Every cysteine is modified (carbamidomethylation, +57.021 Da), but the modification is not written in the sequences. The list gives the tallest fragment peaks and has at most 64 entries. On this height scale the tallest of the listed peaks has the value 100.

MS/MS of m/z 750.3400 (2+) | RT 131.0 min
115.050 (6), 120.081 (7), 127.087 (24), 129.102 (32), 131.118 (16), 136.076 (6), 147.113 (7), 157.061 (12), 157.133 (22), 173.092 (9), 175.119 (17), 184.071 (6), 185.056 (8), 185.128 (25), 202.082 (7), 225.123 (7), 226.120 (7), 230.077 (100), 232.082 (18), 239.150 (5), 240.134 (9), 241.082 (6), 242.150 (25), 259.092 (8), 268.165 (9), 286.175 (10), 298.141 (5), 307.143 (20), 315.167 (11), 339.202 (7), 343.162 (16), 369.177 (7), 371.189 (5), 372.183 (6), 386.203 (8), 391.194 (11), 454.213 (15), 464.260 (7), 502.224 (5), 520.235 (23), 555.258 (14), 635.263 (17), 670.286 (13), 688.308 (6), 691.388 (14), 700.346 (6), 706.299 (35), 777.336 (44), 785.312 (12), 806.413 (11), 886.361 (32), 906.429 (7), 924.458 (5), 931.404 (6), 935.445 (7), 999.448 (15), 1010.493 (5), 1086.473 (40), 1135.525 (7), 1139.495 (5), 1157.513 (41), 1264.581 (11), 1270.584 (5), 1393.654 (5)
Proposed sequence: NN(deam)IASITDDTFCK (65%); else N(deam)NIASITDDTFCK (35%)
Too few site-determining ions to place the modification firmly.
Source protein: Mimecan (OGN, P20774); Protein's organism: Homo sapiens; Measured neutral mass: 1498.665 Da
Fragment annotation for the first candidate:
115.050 6 ?
120.081 7 immonium F
127.087 24 ?
129.102 32 y1-H2O
131.118 16 ?
136.076 6 ?
147.113 7 y1
157.061 12 ?
157.133 22 ?
173.092 9 ?
175.119 17 ?
184.071 6 ?
185.056 8 ?
185.128 25 ?
202.082 7 a2
225.123 7 ?
226.120 7 ?
230.077 100 b2
232.082 18 ?
239.150 5 ?
240.134 9 ?
241.082 6 ?
242.150 25 ?
259.092 8 ?
268.165 9 ?
286.175 10 ?
298.141 5 ?
307.143 20 y2
315.167 11 a3
339.202 7 ?
343.162 16 b3
369.177 7 ?
371.189 5 ?
372.183 6 ?
386.203 8 ?
391.194 11 ?
454.213 15 y3
464.260 7 ?
502.224 5 ?
520.235 23 ?
555.258 14 y4
635.263 17 ?
670.286 13 y5
688.308 6 ?
691.388 14 ?
700.346 6 ?
706.299 35 ?
777.336 44 ?
785.312 12 y6
806.413 11 ?
886.361 32 y7
906.429 7 ?
924.458 5 ?
931.404 6 ?
935.445 7 ?
999.448 15 y8
1010.493 5 ?
1086.473 40 y9
1135.525 7 ?
1139.495 5 y10-H2O
1157.513 41 y10
1264.581 11 ?
1270.584 5 ?
1393.654 5 ?

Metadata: Sample source (organism): Homo sapiens. Fragmented using HCD.